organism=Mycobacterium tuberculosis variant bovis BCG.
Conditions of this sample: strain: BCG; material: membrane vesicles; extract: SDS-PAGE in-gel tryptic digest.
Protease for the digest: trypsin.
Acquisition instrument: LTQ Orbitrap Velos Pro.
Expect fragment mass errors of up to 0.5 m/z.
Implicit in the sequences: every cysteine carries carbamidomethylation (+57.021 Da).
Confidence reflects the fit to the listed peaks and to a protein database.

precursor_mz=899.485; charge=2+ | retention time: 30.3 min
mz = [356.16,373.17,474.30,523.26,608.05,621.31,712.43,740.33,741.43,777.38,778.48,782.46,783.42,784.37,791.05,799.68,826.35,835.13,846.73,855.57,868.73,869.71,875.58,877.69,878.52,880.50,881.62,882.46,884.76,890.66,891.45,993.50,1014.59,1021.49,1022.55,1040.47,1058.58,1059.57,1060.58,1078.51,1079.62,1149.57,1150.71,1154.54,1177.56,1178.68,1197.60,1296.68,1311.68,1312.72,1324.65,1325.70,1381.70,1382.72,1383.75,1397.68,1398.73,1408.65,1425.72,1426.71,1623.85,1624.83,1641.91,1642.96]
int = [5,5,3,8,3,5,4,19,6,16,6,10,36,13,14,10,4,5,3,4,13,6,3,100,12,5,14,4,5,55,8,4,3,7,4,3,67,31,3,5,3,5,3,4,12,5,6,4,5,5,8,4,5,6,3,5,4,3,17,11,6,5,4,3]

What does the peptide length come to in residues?
17 amino acid residues.

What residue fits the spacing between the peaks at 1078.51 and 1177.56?
The residue mass of valine (V) is 99.07, which matches the gap of 99.05.

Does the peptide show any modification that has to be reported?
Yes, it carries acetylation on the N-terminus.

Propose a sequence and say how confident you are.
[Acetyl]-SAPTANRPAIGVFTPTR
P(correct): 0.99

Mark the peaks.
1058.58 → y10
890.66 → parent-H2O²⁺
1059.57 → y10 13C
740.33 → b7
1425.72 → b14
777.38 → y7
1177.56 → b12
1426.71 → b14 13C
799.68 → y15²⁺
1324.65 → b13
1021.49 → b10
1382.72 → y13-NH3
1623.85 → b16
778.48 → y7 13C
1197.60 → y11-NH3
741.43 → b7 13C
1078.51 → b11
1397.68 → a14
1624.83 → b16 13C
880.50 → a9
1381.70 → y13-H2O
356.16 → y3-NH3
621.31 → y5
835.13 → y16²⁺
1149.57 → a12
1311.68 → y12-NH3
373.17 → y3
1178.68 → b12 13C
1325.70 → b13 13C
712.43 → a7
993.50 → a10
1022.55 → b10 13C
1296.68 → a13
608.05 → y11²⁺
1383.75 → y13-NH3 13C
1040.47 → y10-H2O
474.30 → y4
1408.65 → b14-NH3
1079.62 → b11 13C

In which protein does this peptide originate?
Succinate dehydrogenase (ERS007720_01387, A0A655IKS5), residues 2 to 18 (shared; other genes: 1).

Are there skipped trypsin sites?
There are none.

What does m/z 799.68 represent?
m/z 799.68 represents y15²⁺, namely the last 15 residues (PTANRPAIGVFTPTR), charge 2+.

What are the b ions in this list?
b7, b10, b11, b12, b13, b14 and b16.